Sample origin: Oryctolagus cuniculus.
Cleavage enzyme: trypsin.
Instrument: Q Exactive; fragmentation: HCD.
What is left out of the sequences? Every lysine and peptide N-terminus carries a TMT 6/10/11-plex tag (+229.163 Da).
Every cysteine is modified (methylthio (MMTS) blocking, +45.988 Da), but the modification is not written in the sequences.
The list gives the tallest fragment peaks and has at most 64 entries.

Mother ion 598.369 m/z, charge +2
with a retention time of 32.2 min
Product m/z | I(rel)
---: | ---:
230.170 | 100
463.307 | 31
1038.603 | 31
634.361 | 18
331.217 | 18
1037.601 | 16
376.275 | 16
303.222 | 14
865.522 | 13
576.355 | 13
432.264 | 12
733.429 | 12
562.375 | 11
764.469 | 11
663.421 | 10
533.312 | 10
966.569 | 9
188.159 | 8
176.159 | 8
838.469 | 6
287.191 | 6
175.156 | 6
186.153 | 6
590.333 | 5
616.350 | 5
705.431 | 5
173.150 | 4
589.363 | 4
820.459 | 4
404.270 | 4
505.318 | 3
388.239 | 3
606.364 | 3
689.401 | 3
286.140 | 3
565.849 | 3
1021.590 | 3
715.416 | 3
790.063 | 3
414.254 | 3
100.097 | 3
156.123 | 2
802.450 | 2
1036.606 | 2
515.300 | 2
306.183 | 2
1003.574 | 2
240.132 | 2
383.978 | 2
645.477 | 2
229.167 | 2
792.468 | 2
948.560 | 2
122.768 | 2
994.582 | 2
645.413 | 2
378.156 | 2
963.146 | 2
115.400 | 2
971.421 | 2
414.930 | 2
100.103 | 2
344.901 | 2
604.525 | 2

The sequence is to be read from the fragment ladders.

The precursor, m/z 598.369 with charge state 2+, has neutral mass 1194.723 Da.

Take water plus a proton (19.018) as the start and read the y series from the C-terminus:
y1 376.275: +357.257 = K(+229.16)
y2 463.307: +87.032 = S
y3 562.375: +99.068 = V
y4 663.421: +101.046 = T
y5 764.469: +101.048 = T
y6 865.522: +101.053 = T
Delta (MH+ - last y): 330.21 = T with the terminal +229.16

Reading the b ions from the N-terminus, with a proton (1.007) as the start:
b1 331.217: +330.210 = T with the terminal +229.16
b2 432.264: +101.047 = T
b3 533.312: +101.048 = T
b4 634.361: +101.049 = T
b5 733.429: +99.068 = V
b6 820.459: +87.030 = S
The whole peptide (MH+ - H2O) lies 357.26 above the last b ion, matching K(+229.16)

The matched peptide is TTTTVSK, calculated mass 1194.723 Da.

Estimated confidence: confident, 99%
Annotated peaks: 230.170 = whole tag; 303.222 = a1; 331.217 = b1; 376.275 = y1; 404.270 = a2; 414.254 = b2-H2O; 432.264 = b2; 463.307 = y2; 505.318 = a3; 515.300 = b3-H2O; 533.312 = b3; 562.375 = y3; 589.363 = precursor-H2O++; 606.364 = a4; 616.350 = b4-H2O; 634.361 = b4; 645.413 = y4-H2O; 663.421 = y4; 705.431 = a5; 715.416 = b5-H2O; 733.429 = b5; 764.469 = y5; 792.468 = a6; 802.450 = b6-H2O; 820.459 = b6; 865.522 = y6